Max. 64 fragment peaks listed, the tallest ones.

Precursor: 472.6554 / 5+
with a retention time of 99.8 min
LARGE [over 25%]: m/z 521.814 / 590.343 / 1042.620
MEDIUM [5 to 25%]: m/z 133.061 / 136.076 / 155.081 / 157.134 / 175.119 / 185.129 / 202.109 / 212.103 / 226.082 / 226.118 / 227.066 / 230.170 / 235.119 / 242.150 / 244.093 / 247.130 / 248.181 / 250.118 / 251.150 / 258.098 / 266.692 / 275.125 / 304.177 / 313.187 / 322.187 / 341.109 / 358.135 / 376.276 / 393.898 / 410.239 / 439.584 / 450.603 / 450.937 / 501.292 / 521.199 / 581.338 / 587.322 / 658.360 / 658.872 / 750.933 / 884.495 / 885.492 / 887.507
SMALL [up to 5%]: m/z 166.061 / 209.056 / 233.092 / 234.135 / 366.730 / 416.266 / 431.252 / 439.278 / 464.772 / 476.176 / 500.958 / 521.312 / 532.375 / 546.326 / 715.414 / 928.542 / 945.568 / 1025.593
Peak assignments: y1 +R at 175.119, y2 +K[TMT6plex] at 532.375, y2^2 at 266.692, y4^2 +AE at 366.730, y5^2 +V at 416.266, y6 +N at 945.568, y7 +P at 1042.620, y7^2 at 521.814, y8^2 +H at 590.343, y8^3 at 393.898, y9^2 +H at 658.872, y9^3 at 439.584, y10^2 +I at 715.414, y11^2 +A at 750.933, y11^3 at 500.958, y14^3 +GAI at 581.338, b2 +DQ at 244.093, b3 +N at 358.135, b4 +Y at 521.199, y6-NH3 at 928.542, y6-NH3^2 at 464.772, y7-NH3 at 1025.593, b2-H2O at 226.082, b2-NH3 at 227.066, b3-NH3 at 341.109, PG internal at 155.081, AI-CO internal at 157.134, AI internal at 185.129, PN internal at 212.103, PGA internal at 226.118, HP internal at 235.119, GAI internal at 242.150, HH-CO internal at 247.130, IH internal at 251.150, HH internal at 275.125, GAIA internal at 313.187, AIH internal at 322.187, PGAIA internal at 410.239, immonium Y at 136.076, tag ion at 230.170, y11^3 isotope at 501.292
Possible sequences:
1. DQNYPGAIAIHHPNVAEK[TMT6plex]R, 0.99
Molecular formula: C101[13C]4H164N31[15N]O30
Backbone bonds with an ion: 14 of 18
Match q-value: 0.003
Organism: Achromobacter lyticus
Order taken from the database: D1-Q2, G6-I8, A16-E17

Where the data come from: Sample organism: Homo sapiens. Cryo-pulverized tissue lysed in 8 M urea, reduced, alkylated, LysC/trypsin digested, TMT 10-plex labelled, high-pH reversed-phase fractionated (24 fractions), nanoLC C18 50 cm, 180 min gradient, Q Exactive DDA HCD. Recorded for this sample: material: lung tissue; clinical group: never-smoker lung adenocarcinoma without EGFR or ALK alteration; extract: tryptic peptides, high-pH reversed-phase fraction, global proteome; fraction: 23. Protease used: trypsin. These are HCD spectra acquired on Q Exactive.